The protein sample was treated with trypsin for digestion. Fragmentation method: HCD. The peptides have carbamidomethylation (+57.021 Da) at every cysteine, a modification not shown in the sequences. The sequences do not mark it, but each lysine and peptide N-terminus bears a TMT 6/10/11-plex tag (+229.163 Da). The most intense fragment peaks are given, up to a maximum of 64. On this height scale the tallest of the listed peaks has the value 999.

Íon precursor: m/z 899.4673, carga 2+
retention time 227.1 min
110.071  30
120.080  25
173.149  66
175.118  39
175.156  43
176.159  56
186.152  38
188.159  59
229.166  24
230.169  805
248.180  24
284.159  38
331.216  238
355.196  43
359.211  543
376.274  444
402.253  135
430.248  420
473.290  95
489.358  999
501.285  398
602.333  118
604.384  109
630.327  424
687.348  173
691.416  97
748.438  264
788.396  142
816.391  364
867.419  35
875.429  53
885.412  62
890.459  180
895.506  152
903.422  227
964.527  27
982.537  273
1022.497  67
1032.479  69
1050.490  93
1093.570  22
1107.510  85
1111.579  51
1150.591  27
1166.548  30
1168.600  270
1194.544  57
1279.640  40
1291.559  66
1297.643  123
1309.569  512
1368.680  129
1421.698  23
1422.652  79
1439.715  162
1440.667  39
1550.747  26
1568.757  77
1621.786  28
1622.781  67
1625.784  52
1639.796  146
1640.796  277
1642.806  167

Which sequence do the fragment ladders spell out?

The precursor appears at m/z 899.4673 with charge 2+; its neutral mass is 1796.920 Da.

y ladder (C-terminus first), start = water + proton (19.018):
y1 376.274: +357.256 = K(+229.16)
y2 489.358: +113.084 = L/I
y3 604.384: +115.026 = D
y4 691.416: +87.032 = S
y5 748.438: +57.022 = G
y6 895.506: +147.068 = F
y7 982.537: +87.031 = S
y8 1111.579: +129.042 = E
y9 1168.600: +57.021 = G
y10 1297.643: +129.043 = E
y11 1368.680: +71.037 = A
y12 1439.715: +71.035 = A
Taking the last y ion from MH+ leaves 358.21 = E with the terminal +229.16

Series: b; read from: N-terminus; start: a proton (1.007):
b1 359.211: +358.204 = E with the terminal +229.16
b2 430.248: +71.037 = A
b3 501.285: +71.037 = A
b4 630.327: +129.042 = E
b5 687.348: +57.021 = G
b6 816.391: +129.043 = E
b7 903.422: +87.031 = S
b8 1050.490: +147.068 = F
b9 1107.510: +57.020 = G
b10 1194.544: +87.034 = S
b11 1309.569: +115.025 = D
b12 1422.652: +113.083 = L/I
Subtract the last b ion from the whole peptide (MH+, less water): 357.26 = K(+229.16)

The matched sequence, EAAEGESFGSDLK, has a theoretical mass of 1796.920 Da. Note that the steps do not separate L from I.

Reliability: firm
Ions assigned: 120.080 [imm(F)]; 230.169 [cleaved tag]; 331.216 [a1]; 359.211 [b1]; 376.274 [y1]; 402.253 [a2]; 430.248 [b2]; 473.290 [a3]; 489.358 [y2]; 501.285 [b3]; 602.333 [a4]; 604.384 [y3]; 630.327 [b4]; 687.348 [b5]; 691.416 [y4]; 748.438 [y5]; 788.396 [a6]; 816.391 [b6]; 875.429 [a7]; 885.412 [b7-H2O]; 890.459 [p-H2O²⁺]; 895.506 [y6]; 903.422 [b7]; 964.527 [y7-H2O]; 982.537 [y7]; 1022.497 [a8]; 1032.479 [b8-H2O]; 1050.490 [b8]; 1093.570 [y8-H2O]; 1107.510 [b9]; 1111.579 [y8]; 1150.591 [y9-H2O]; 1166.548 [a10]; 1168.600 [y9]; 1194.544 [b10]; 1279.640 [y10-H2O]; 1291.559 [b11-H2O]; 1297.643 [y10]; 1309.569 [b11]; 1368.680 [y11]; 1421.698 [y12-H2O]; 1422.652 [b12]; 1439.715 [y12]